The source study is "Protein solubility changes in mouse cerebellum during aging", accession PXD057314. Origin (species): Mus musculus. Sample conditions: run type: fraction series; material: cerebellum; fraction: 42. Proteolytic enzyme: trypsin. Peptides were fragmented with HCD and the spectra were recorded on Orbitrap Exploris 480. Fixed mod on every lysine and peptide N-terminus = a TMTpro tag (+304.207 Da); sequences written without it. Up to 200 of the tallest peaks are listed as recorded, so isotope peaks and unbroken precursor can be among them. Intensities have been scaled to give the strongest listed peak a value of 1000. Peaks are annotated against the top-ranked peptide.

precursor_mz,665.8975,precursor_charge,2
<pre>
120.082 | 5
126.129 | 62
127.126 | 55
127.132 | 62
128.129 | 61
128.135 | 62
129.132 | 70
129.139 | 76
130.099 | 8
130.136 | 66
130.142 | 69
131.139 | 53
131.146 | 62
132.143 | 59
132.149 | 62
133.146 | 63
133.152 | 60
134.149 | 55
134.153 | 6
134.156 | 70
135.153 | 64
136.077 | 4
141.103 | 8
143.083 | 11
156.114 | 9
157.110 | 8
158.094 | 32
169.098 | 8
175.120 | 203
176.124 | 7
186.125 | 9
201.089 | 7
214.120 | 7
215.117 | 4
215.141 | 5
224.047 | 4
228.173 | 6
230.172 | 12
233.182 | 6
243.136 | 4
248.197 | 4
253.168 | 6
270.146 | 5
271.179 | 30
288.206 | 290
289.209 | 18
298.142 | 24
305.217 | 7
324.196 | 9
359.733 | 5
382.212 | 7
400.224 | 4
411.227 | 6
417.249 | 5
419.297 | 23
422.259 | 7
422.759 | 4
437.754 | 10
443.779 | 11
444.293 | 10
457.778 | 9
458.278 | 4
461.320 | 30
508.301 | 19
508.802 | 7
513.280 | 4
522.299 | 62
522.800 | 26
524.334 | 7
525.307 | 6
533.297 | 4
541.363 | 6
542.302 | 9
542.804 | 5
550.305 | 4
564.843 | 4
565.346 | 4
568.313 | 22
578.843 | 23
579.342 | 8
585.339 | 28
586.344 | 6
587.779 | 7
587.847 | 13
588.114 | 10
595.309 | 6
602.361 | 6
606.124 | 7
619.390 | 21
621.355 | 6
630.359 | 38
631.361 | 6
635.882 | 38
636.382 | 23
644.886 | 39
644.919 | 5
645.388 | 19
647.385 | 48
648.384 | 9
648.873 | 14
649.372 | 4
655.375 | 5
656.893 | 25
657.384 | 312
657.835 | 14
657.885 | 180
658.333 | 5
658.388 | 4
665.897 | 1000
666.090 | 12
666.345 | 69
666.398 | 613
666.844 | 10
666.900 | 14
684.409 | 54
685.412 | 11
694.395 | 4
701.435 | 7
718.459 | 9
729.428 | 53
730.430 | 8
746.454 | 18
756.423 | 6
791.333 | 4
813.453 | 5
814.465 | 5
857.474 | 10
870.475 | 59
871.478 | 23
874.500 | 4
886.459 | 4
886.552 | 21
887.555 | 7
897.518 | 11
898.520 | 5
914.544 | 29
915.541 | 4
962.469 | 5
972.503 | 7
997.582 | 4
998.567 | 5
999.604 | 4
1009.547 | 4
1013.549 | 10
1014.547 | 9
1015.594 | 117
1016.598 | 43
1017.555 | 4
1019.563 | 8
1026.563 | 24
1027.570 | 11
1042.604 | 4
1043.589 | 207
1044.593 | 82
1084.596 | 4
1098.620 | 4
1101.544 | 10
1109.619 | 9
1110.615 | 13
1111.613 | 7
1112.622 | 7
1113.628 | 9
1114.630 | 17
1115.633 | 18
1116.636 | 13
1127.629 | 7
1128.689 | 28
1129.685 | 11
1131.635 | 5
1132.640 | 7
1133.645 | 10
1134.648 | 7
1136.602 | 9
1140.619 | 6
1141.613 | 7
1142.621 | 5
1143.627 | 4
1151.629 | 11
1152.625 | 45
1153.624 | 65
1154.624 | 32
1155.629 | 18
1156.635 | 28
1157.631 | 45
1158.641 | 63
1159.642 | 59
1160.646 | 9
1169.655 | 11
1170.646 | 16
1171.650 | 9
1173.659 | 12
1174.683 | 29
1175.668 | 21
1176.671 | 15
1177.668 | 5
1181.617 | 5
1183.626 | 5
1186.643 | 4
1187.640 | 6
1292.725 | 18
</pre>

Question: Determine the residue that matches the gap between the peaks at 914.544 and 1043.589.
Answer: Gap of 129.045 observed, consistent with residue mass 129.043 for glutamate (E).

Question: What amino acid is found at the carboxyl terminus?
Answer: R, that is, arginine.

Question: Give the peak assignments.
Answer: 126.129 -> reporter ion; 127.126 -> reporter ion; 127.132 -> reporter ion; 128.129 -> reporter ion; 128.135 -> reporter ion; 129.132 -> reporter ion; 129.139 -> reporter ion; 130.136 -> reporter ion; 130.142 -> reporter ion; 131.139 -> reporter ion; 131.146 -> reporter ion; 132.143 -> reporter ion; 132.149 -> reporter ion; 133.146 -> reporter ion; 133.152 -> reporter ion; 134.149 -> reporter ion; 134.153 -> reporter ion; 134.156 -> reporter ion; 135.153 -> reporter ion; 141.103 -> PA-CO internal; 157.110 -> y1-H2O; 158.094 -> y1-NH3; 169.098 -> PA internal; 175.120 -> y1; 176.124 -> y1 iso1; 201.089 -> AE internal; 215.141 -> EL-CO internal; 243.136 -> EL internal; 271.179 -> y2-NH3; 288.206 -> y2; 289.209 -> y2 iso1; 298.142 -> PAE internal; 305.217 -> tag ion; 400.224 -> y3-NH3; 411.227 -> PAEL internal; 417.249 -> y3; 422.259 -> b5(2+); 422.759 -> b5(2+) iso1; 457.778 -> b6(2+); 458.278 -> b6(2+) iso1; 461.320 -> b1; 522.299 -> b7(2+); 522.800 -> b7(2+) iso1; 568.313 -> y5-NH3; 578.843 -> b8(2+); 579.342 -> b8(2+) iso1; 585.339 -> y5; 586.344 -> y5 iso1; 619.390 -> a3; 630.359 -> b3-NH3; 631.361 -> b3-NH3 iso1; 647.385 -> b3; 648.384 -> b3 iso1; 656.893 -> p-H2O(2+); 657.384 -> p-NH3(2+); 657.885 -> p-NH3(2+) iso1; 658.388 -> p-NH3(2+) iso2; 665.897 -> p(2+); 666.398 -> p(2+) iso1; 666.900 -> p(2+) iso2; 684.409 -> y6; 685.412 -> y6 iso1; 718.459 -> a4; 729.428 -> b4-NH3; 730.430 -> b4-NH3 iso1; 746.454 -> b4; 813.453 -> y7; 870.475 -> y8; 871.478 -> y8 iso1; 886.552 -> a6; 887.555 -> a6 iso1; 897.518 -> b6-NH3; 898.520 -> b6-NH3 iso1; 914.544 -> b6; 915.541 -> b6 iso1; 1015.594 -> a7; 1016.598 -> a7 iso1; 1026.563 -> b7-NH3; 1027.570 -> b7-NH3 iso1; 1043.589 -> b7; 1044.593 -> b7 iso1

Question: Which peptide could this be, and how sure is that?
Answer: RGEVPAELR
Est. probability: 0.99